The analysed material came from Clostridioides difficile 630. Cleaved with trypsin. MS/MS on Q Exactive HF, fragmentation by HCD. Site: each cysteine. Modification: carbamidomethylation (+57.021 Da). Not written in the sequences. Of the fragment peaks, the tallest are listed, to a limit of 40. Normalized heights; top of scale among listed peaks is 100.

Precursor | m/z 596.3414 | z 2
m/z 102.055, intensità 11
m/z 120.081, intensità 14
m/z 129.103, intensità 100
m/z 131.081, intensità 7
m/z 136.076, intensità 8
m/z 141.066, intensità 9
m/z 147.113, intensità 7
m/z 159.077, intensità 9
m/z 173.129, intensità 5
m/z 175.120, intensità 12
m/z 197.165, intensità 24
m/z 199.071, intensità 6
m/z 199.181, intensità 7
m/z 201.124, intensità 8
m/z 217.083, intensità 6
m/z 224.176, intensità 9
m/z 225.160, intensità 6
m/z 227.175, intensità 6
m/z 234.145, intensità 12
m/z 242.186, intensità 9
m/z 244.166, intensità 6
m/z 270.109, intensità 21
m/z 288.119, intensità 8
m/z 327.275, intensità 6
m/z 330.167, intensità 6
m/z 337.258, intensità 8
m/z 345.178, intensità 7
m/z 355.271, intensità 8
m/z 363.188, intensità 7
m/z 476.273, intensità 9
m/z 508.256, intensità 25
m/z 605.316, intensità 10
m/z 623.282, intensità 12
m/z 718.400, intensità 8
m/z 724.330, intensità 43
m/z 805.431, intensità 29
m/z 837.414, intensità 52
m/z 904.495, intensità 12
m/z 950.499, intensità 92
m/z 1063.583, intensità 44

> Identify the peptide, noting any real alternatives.
* KLLLTDTTMR | 0.99

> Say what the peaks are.
y1 (175.120) | y4 (508.256) | y5 (623.282) | y6 (724.330) | y7 (837.414) | y8 (950.499) | y9 (1063.583) | b2 (242.186) | b3 (355.271) | b2-H2O (224.176) | b2-NH3 (225.160) | b3-H2O (337.258) | a3 (327.275) | int(TD-H2O) (199.071) | int(LL-CO) (199.181) | int(TD) (217.083) | int(LL) (227.175) | int(LTD) (330.167)
Likely also present: ASEVSIEIESK [z=2] - y1 (147.113) | b2 (159.077) | y2 (234.145) | b3 (288.119) | y3 (363.188) | y4 (476.273) | y5 (605.316) | y6 (718.400) | y7 (805.431) | y8 (904.495)